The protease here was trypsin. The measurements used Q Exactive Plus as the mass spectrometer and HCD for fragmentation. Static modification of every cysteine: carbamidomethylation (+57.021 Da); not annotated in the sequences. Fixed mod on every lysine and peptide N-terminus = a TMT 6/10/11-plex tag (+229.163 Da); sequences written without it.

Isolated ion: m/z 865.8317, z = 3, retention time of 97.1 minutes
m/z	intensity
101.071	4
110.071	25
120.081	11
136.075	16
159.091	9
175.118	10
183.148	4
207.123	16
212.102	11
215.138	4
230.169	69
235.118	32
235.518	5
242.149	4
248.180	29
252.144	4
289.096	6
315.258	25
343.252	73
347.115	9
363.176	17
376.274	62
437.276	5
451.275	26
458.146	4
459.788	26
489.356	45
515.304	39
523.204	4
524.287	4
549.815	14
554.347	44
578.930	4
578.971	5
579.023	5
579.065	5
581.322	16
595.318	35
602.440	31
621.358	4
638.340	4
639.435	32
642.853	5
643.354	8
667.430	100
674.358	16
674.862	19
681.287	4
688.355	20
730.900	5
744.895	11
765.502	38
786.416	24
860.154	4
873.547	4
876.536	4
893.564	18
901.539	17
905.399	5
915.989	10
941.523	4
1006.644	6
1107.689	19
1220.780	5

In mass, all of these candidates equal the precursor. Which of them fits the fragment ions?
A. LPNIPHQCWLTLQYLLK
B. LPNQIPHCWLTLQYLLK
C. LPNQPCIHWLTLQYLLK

LPNIPHQCWLTLQYLLK (A). Series b and y, matched ions: 18 for A, 15 for B and 14 for C.

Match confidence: 99%
Labelled peaks:
m/z 376.274: y1
m/z 489.356: y2
m/z 602.440: y3
m/z 765.502: y4
m/z 893.564: y5
m/z 1006.644: y6
m/z 1107.689: y7
m/z 1220.780: y8
m/z 343.252: b1
m/z 554.347: b3
m/z 667.430: b4
m/z 901.539: b6
m/z 451.275: b6 2+
m/z 515.304: b7 2+
m/z 595.318: b8 2+
m/z 688.355: b9 2+
m/z 744.895: b10 2+
m/z 915.989: b13 2+
m/z 876.536: y5-NH3
m/z 786.416: b11-H2O 2+
m/z 315.258: a1
m/z 639.435: a4
m/z 873.547: a6
m/z 860.154: precursor-NH3 3+
m/z 207.123: PH-CO internal
m/z 212.102: PN internal
m/z 215.138: LT internal
m/z 235.118: PH internal
m/z 242.149: LQ internal
m/z 289.096: QC internal
m/z 347.115: CW internal
m/z 363.176: PHQ internal
m/z 523.204: PHQC internal
m/z 101.071: imm(Q)
m/z 110.071: imm(H)
m/z 136.075: imm(Y)
m/z 159.091: imm(W)
m/z 230.169: intact tag